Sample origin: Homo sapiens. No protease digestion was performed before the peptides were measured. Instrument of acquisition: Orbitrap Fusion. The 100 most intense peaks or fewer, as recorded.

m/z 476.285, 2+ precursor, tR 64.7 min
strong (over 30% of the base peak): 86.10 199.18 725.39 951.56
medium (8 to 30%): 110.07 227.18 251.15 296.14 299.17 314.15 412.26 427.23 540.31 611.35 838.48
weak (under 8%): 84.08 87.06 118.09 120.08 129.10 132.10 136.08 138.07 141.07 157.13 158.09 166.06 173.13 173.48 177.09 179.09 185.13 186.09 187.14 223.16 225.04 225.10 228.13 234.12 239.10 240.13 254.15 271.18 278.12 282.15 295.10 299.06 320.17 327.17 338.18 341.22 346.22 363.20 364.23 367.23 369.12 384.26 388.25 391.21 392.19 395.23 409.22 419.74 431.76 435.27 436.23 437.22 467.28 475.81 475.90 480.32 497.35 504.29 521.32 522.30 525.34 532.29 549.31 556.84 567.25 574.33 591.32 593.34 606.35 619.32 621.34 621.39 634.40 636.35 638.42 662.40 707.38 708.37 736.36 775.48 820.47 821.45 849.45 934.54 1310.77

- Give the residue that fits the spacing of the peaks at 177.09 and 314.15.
  Between the peaks lies a gap of 137.06, matching histidine (H), for which the residue mass is 137.06.

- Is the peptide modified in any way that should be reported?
  Negative.

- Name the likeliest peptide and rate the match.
  LLNAILHSA [firm]

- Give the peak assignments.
  m/z 86.10: imm(L/I)
m/z 87.06: imm(N)
m/z 110.07: imm(H)
m/z 157.13: AI-CO internal
m/z 158.09: NA-CO internal
m/z 177.09: y2
m/z 185.13: AI internal
m/z 186.09: NA internal
m/z 199.18: a2
m/z 223.16: LH-CO internal
m/z 225.10: HS internal
m/z 227.18: b2
m/z 228.13: LN internal
m/z 251.15: LH internal
m/z 296.14: y3-H2O
m/z 299.17: LNA internal
m/z 314.15: y3
m/z 320.17: LHS-H2O internal
m/z 338.18: LHS internal
m/z 341.22: b3
m/z 363.20: y7 2+
m/z 364.23: ILH internal
m/z 384.26: a4
m/z 388.25: b7 2+
m/z 395.23: b4-NH3
m/z 409.22: y4-H2O
m/z 412.26: b4
m/z 419.74: y8 2+
m/z 427.23: y4
m/z 431.76: b8 2+
m/z 435.27: AILH internal
m/z 467.28: precursor-H2O 2+
m/z 497.35: a5
m/z 522.30: y5-H2O
m/z 525.34: b5
m/z 540.31: y5
m/z 593.34: y6-H2O
m/z 611.35: y6
m/z 621.39: b6-NH3
m/z 638.42: b6
m/z 707.38: y7-H2O
m/z 708.37: y7-NH3
m/z 725.39: y7
m/z 775.48: b7
m/z 820.47: y8-H2O
m/z 821.45: y8-NH3
m/z 838.48: y8
m/z 951.56: precursor